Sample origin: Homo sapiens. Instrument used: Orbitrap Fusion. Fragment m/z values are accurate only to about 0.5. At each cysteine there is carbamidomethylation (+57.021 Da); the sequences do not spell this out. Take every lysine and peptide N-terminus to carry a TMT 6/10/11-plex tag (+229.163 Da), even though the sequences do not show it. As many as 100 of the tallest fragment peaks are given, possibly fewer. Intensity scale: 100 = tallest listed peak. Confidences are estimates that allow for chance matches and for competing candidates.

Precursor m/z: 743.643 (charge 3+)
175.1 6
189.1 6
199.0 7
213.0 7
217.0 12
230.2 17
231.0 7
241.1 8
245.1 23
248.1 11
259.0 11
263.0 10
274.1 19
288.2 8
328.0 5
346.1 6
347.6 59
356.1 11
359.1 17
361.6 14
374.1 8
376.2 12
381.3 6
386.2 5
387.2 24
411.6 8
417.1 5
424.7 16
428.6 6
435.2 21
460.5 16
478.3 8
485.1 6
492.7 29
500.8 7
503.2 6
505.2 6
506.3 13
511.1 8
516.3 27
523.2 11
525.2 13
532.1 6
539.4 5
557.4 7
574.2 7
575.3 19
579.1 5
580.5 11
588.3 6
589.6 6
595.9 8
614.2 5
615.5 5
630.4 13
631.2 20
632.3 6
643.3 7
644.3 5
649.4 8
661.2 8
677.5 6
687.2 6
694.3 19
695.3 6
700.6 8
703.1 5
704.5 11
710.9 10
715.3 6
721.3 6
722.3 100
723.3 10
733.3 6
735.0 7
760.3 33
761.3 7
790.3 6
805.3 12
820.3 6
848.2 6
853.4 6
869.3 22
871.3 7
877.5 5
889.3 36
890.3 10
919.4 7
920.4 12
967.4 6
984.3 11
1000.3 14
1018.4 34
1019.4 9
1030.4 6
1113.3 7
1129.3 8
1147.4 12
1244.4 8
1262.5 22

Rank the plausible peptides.
EFS[+79.9663]FM[+15.9949]DEEEEDEIRV
Match confidence: 0.99
Other contenders: none close

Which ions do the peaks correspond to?
m/z 274.1: y2
m/z 359.1: b1
m/z 387.2: y3
m/z 506.3: b2
m/z 516.3: y4
m/z 557.4: b7-H3PO4++
m/z 574.2: y9++
m/z 575.3: b3-H3PO4
m/z 631.2: y5
m/z 632.3: y5 13C
m/z 722.3: b4-H3PO4
m/z 723.3: b4-H3PO4 13C
m/z 760.3: y6
m/z 761.3: y6 13C
m/z 820.3: b4
m/z 869.3: b5-H3PO4
m/z 889.3: y7
m/z 890.3: y7 13C
m/z 967.4: b5
m/z 984.3: b6-H3PO4
m/z 1018.4: y8
m/z 1019.4: y8 13C
m/z 1113.3: b7-H3PO4
m/z 1147.4: y9
m/z 1244.4: y10-H2O
m/z 1262.5: y10

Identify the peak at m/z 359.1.
The ion observed at m/z 359.1 is b1. It represents the first residue (E), charge 1+.

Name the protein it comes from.
Cdc42 effector protein 4 (CDC42EP4, Q9H3Q1), residues 342 to 356.

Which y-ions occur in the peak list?
y2, y3, y4, y5, y6, y7, y8, y9 and y10.